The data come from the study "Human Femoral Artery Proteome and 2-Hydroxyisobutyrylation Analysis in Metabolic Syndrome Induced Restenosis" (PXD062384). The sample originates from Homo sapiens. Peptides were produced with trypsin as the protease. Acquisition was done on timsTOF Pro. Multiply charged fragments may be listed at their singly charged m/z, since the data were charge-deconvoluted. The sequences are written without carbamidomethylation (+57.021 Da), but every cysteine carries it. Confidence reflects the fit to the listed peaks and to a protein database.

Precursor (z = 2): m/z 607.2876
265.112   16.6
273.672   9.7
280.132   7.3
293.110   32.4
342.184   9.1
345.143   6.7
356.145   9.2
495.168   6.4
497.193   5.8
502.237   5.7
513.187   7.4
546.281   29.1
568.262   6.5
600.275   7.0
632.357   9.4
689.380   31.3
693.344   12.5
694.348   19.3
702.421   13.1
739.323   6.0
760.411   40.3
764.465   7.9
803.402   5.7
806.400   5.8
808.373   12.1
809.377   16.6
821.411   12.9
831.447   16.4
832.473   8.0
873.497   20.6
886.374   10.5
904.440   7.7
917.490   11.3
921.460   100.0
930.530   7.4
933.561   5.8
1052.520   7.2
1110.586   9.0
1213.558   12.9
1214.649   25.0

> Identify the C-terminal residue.
Arginine (R).

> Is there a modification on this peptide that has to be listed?
No reportable modification.

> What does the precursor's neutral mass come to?
The value is 1212.561 Da, the product of (m/z − 1.00728) and 2.

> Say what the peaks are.
* 921.460 = y7
* 293.110 = b2
* 546.281 = y4
* 1213.558 = precursor
* 693.344 = y5
* 808.373 = y6
* 904.440 = y7-NH3

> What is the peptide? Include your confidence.
  YELDFSHFR (high, 98%)

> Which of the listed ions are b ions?
b2.

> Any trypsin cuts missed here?
None.

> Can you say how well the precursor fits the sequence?
That is an error of +3.5 ppm, since the calculated m/z is 607.2855.

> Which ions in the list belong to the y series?
y4, y5, y6 and y7.